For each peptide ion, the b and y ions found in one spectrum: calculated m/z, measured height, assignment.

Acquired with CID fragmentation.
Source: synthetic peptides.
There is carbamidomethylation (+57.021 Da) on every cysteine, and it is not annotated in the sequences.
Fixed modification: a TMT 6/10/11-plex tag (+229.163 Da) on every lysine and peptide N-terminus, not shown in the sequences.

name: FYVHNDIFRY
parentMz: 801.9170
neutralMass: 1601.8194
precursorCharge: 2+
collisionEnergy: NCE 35
mz_values: [338.182, 377.239, 445.740, 482.735, 485.251, 503.253, 532.270, 540.302, 559.795, 598.335, 613.801, 633.329, 639.370, 711.380, 713.362, 776.429, 827.405, 890.472, 964.464, 1005.499, 1063.532, 1118.583, 1226.595, 1265.652]
intensity_values: [2, 21, 4, 2, 10, 36, 1, 37, 17, 91, 11, 9, 37, 100, 8, 16, 13, 9, 38, 94, 26, 14, 29, 6]
label: ["y2", "b1", "b5 2+", "y7 2+", "y3", "b6 2+", "y8 2+", "b2", "b7 2+", "y4", "y9 2+", "b8 2+", "b3", "b9 2+", "y5", "b4", "y6", "b5", "y7", "b6", "y8", "b7", "y9", "b8"]

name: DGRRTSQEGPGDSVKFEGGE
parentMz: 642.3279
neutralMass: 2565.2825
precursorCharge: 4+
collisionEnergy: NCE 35
mz_values: [205.082, 262.103, 345.197, 387.205, 391.146, 438.564, 457.571, 495.913, 515.783, 524.924, 538.214, 541.290, 558.320, 580.305, 598.803, 608.815, 627.314, 675.841, 677.032, 685.852, 704.351, 726.055, 741.371, 743.366, 769.069, 786.882, 788.077, 807.084, 836.416, 895.472, 994.541, 1081.573, 1083.043]
intensity_values: [1, 3, 6, 4, 3, 1, 1, 51, 1, 5, 12, 2, 12, 5, 2, 2, 2, 1, 100, 2, 2, 52, 11, 12, 87, 6, 8, 18, 3, 8, 1, 6, 4]
label: ["y2", "y3", "b1", "b8 3+", "y4", "b10 3+", "b11 3+", "b12 3+", "b7 2+", "b13 3+", "y5", "y8 2+", "b3", "b8 2+", "y9 2+", "b9 2+", "y10 2+", "y11 2+", "b15 3+", "b11 2+", "y12 2+", "b16 3+", "y19 3+", "b12 2+", "b17 3+", "b13 2+", "b18 3+", "b19 3+", "b14 2+", "y6", "y7", "y8", "y18 2+"]

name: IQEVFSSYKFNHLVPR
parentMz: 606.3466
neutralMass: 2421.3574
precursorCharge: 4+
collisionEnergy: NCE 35
mz_values: [175.119, 272.172, 311.195, 343.254, 368.217, 371.240, 413.922, 441.751, 468.277, 471.313, 484.324, 497.287, 526.298, 575.321, 600.355, 608.344, 620.380, 621.383, 647.021, 651.358, 684.715, 694.044, 699.424, 701.911, 717.738, 735.426, 745.427, 750.089, 770.942, 788.943, 844.477, 846.492, 862.478, 882.494, 901.498, 912.012, 933.524, 970.028, 976.533, 1020.556]
intensity_values: [1, 8, 7, 16, 2, 18, 3, 4, 5, 24, 37, 8, 5, 35, 5, 2, 19, 28, 64, 1, 38, 5, 67, 21, 27, 10, 23, 4, 35, 100, 19, 16, 96, 8, 40, 6, 4, 3, 2, 2]
label: ["y1", "y2", "y5 2+", "b1", "y6 2+", "y3", "y8 3+", "y7 2+", "y9 3+", "b2", "y4", "y10 3+", "y11 3+", "y12 3+", "b3", "y13 3+", "y8 2+", "y5", "b12 3+", "y14 3+", "b13 3+", "y15 3+", "b4", "y9 2+", "b14 3+", "y6", "y10 2+", "b15 3+", "b9 2+", "y11 2+", "b10 2+", "b5", "y12 2+", "y7", "b11 2+", "y13 2+", "b6", "b12 2+", "y14 2+", "b7"]

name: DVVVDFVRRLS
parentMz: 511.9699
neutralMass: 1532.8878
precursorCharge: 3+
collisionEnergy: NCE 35
mz_values: [219.134, 345.197, 375.235, 389.240, 444.266, 446.754, 496.288, 543.334, 545.822, 580.337, 595.356, 642.402, 658.388, 757.429, 904.498]
intensity_values: [1, 2, 2, 100, 7, 2, 1, 15, 1, 2, 9, 5, 2, 43, 1]
label: ["y2", "b1", "y3", "y6 2+", "b2", "y7 2+", "y8 2+", "b3", "y9 2+", "b8 2+", "y10 2+", "b4", "b9 2+", "b5", "b6"]

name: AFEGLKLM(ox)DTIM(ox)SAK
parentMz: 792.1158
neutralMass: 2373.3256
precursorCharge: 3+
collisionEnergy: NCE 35
mz_values: [552.845, 609.387, 740.418, 847.484, 895.512]
intensity_values: [14, 14, 100, 29, 29]
label: ["b6 2+", "b7 2+", "b9 2+", "b11 2+", "y6"]

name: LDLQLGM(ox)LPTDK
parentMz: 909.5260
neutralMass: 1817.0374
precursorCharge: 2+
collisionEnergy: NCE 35
mz_values: [343.254, 376.276, 458.281, 491.303, 560.318, 571.365, 592.350, 689.403, 699.424, 802.487, 812.508, 869.529, 949.523, 1006.544, 1016.565, 1119.628, 1129.649, 1247.687, 1360.771, 1442.776, 1475.798]
intensity_values: [9, 100, 64, 6, 1, 21, 2, 95, 45, 20, 44, 30, 5, 27, 20, 15, 30, 5, 29, 52, 10]
label: ["b1", "y1", "b2", "y2", "y8 2+", "b3", "y3", "y4", "b4", "y5", "b5", "b6", "y6", "y7", "b7", "y8", "b8", "y9", "y10", "b11", "y11"]

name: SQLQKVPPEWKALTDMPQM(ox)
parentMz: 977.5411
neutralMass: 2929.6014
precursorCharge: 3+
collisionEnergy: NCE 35
mz_values: [391.165, 445.261, 522.205, 558.345, 571.869, 620.395, 686.403, 733.373, 738.280, 797.894, 826.482, 846.420, 851.364, 894.947, 922.401, 944.481, 1005.111, 1040.630, 1043.661, 1097.172, 1123.110, 1142.730, 1147.696, 1187.139, 1205.209, 1270.729, 1279.659, 1319.256, 1383.285, 1465.738, 1691.833, 1788.886]
intensity_values: [14, 2, 32, 6, 46, 2, 4, 8, 2, 3, 3, 2, 1, 15, 50, 11, 8, 10, 8, 12, 2, 35, 7, 1, 100, 87, 1, 2, 9, 3, 1, 9]
label: ["y3", "b2", "y4", "b3", "b6 2+", "b7 2+", "b4", "y10 2+", "y6", "y11 2+", "b10 2+", "y12 2+", "y7", "y13 2+", "y8", "y14 2+", "b11 2+", "b12 2+", "b5", "b13 2+", "y15 2+", "b6", "b14 2+", "y16 2+", "b15 2+", "b16 2+", "y9", "b17 2+", "b18 2+", "y10", "y12", "y13"]

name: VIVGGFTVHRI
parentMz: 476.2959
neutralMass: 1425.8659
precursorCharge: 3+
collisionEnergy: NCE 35
mz_values: [213.135, 262.669, 288.203, 313.193, 329.239, 386.727, 415.238, 425.262, 442.323, 443.748, 493.283, 524.330, 541.391, 549.825, 570.342, 598.413, 625.378, 648.393, 655.434, 772.446, 802.502, 829.468, 886.489, 903.550, 985.558, 1002.619]
intensity_values: [12, 12, 17, 26, 6, 7, 6, 100, 30, 35, 9, 63, 31, 1, 10, 20, 61, 5, 80, 4, 33, 2, 12, 13, 2, 4]
label: ["y3 2+", "y4 2+", "y2", "y5 2+", "b1", "y6 2+", "y7 2+", "y3", "b2", "y8 2+", "y9 2+", "y4", "b3", "y10 2+", "b9 2+", "b4", "y5", "b10 2+", "b5", "y6", "b6", "y7", "y8", "b7", "y9", "b8"]

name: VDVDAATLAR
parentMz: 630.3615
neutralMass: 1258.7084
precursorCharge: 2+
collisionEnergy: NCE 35
mz_values: [246.156, 301.685, 329.239, 359.240, 444.266, 460.288, 531.325, 543.334, 602.362, 658.361, 717.389, 729.398, 800.435, 816.457, 901.483, 931.484, 1014.567, 1085.604]
intensity_values: [2, 6, 11, 2, 49, 2, 3, 7, 100, 89, 10, 9, 13, 44, 14, 21, 6, 16]
label: ["y2", "y6 2+", "b1", "y3", "b2", "y4", "y5", "b3", "y6", "b4", "y7", "b5", "b6", "y8", "b7", "y9", "b8", "b9"]

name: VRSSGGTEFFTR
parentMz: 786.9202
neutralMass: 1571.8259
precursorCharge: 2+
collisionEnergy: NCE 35
mz_values: [276.167, 329.239, 400.701, 423.235, 485.340, 502.272, 544.754, 570.303, 572.372, 575.806, 622.805, 649.341, 659.404, 699.346, 716.425, 800.394, 857.415, 874.494, 914.437, 1001.469, 1003.537, 1088.501, 1150.605, 1244.602, 1297.674, 1398.721]
intensity_values: [2, 6, 2, 4, 16, 16, 4, 100, 6, 14, 4, 33, 4, 33, 6, 2, 8, 4, 6, 10, 71, 33, 12, 4, 10, 27]
label: ["y2", "b1", "y6 2+", "y3", "b2", "b8 2+", "y10 2+", "y4", "b3", "b9 2+", "y11 2+", "b10 2+", "b4", "y5", "b5", "y6", "y7", "b7", "y8", "y9", "b8", "y10", "b9", "y11", "b10", "b11"]

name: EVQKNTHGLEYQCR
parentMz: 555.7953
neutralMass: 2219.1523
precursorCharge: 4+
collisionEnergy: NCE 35
mz_values: [175.119, 313.639, 335.150, 359.213, 378.161, 388.514, 432.587, 451.594, 458.281, 463.208, 472.302, 489.289, 529.324, 531.743, 532.303, 545.614, 579.848, 582.267, 586.658, 588.300, 621.323, 626.271, 629.344, 639.288, 648.377, 676.888, 682.688, 733.430, 755.314, 797.951, 868.398, 925.420, 1062.479]
intensity_values: [3, 1, 4, 3, 2, 1, 42, 100, 4, 11, 9, 45, 42, 10, 83, 10, 66, 2, 11, 1, 2, 31, 12, 3, 15, 7, 8, 2, 35, 4, 10, 36, 2]
label: ["y1", "y4 2+", "y2", "b1", "y5 2+", "y9 3+", "b7 3+", "b8 3+", "b2", "y3", "b4 2+", "b9 3+", "b5 2+", "y8 2+", "b10 3+", "y11 3+", "b6 2+", "y9 2+", "b11 3+", "y12 3+", "y13 3+", "y4", "b12 3+", "y10 2+", "b7 2+", "b8 2+", "b13 3+", "b9 2+", "y5", "b10 2+", "y6", "y7", "y8"]

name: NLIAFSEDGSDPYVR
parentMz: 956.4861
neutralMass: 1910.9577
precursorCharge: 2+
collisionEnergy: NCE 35
mz_values: [344.213, 457.297, 534.303, 570.381, 641.418, 788.487, 793.384, 875.519, 908.411, 1004.561, 1037.453, 1119.588, 1124.485, 1271.554, 1342.591, 1378.669, 1455.675]
intensity_values: [6, 11, 100, 14, 12, 7, 20, 3, 3, 3, 1, 17, 3, 3, 5, 41, 2]
label: ["b1", "b2", "y4", "b3", "b4", "b5", "y7", "b6", "y8", "b7", "y9", "b8", "y10", "y11", "y12", "b11", "y13"]